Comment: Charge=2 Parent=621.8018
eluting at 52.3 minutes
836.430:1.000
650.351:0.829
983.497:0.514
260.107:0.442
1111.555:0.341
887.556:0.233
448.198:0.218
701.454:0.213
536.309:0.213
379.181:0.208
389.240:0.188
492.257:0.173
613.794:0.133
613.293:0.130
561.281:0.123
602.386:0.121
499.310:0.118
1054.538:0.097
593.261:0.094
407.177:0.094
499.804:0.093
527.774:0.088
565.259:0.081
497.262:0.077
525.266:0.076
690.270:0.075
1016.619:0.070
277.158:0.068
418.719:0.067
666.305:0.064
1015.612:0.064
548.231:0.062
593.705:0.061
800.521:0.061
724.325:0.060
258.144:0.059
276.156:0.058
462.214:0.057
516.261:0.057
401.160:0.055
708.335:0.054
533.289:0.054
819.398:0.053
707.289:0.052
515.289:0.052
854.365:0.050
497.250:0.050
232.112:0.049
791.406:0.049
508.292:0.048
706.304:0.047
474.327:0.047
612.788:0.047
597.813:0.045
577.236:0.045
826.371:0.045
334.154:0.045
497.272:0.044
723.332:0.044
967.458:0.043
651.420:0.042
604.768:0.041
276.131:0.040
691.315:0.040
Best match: MGAFWNFIEK (confidence 99%)
Calculated monoisotopic mass: 1241.5903 Da; Precursor error: -1.0 ppm; Intensity explained: 71%; Cleavages seen: 8 of 9; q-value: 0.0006
Explained peaks: 276.156 is y2+, 389.240 is y3+, 536.309 is y4+, 650.351 is y5+, 836.430 is y6+, 418.719 is y6++, 983.497 is y7+, 492.257 is y7++, 1054.538 is y8+, 527.774 is y8++, 1111.555 is y9+, 260.107 is b3+, 407.177 is b4+, 593.261 is b5+, 707.289 is b6+, 854.365 is b7+, 967.458 is b8+, 258.144 is y2-H2O+, 819.398 is y6-NH3+, 690.270 is b6-NH3+, 232.112 is a3+, 379.181 is a4+, 565.259 is a5+, 826.371 is a7+, 612.788 is p-H2O++, 613.293 is p-NH3++, 334.154 is internal-FW, 448.198 is internal-FWN, 462.214 is internal-GAFW, 561.281 is internal-WNFI, 613.794 is p-NH3++ isotope

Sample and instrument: Sample source (organism): Phocaeicola dorei CL02T00C15. Cleavage enzyme: trypsin. The measurements were made on timsTOF Pro.